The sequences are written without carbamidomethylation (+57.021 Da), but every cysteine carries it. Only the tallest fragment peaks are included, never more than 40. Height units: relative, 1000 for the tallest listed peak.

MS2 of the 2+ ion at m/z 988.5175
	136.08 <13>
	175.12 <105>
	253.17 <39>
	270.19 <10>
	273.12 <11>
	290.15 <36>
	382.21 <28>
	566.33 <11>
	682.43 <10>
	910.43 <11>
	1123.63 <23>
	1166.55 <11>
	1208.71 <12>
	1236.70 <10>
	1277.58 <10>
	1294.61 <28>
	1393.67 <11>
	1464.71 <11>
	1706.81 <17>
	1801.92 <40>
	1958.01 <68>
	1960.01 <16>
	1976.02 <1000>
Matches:
1. IRELAVQAANGIYSAEDR | tentative, 50%
2. LRELAVQAANGIYSAEDR | tentative, 50%
These differ only by I and L, which have the same mass.
Peaks accounted for, assuming the first: immonium Y (136.08); y1 (175.12); b2-17 (253.17); b2 (270.19); y2-17 (273.12); y2 (290.15); b3-17 (382.21); b5-17 (566.33); b6 (682.43); y8 (910.43); b11 (1123.63); y11 (1166.55); a12 (1208.71); b12 (1236.70); y12-17 (1277.58); y12 (1294.61); y13 (1393.67); y14 (1464.71); b17 (1801.92); p (1976.02)

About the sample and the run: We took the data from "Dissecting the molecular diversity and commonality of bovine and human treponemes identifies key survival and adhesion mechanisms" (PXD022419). The proteins were cleaved with trypsin. Spectra were acquired on Q Exactive.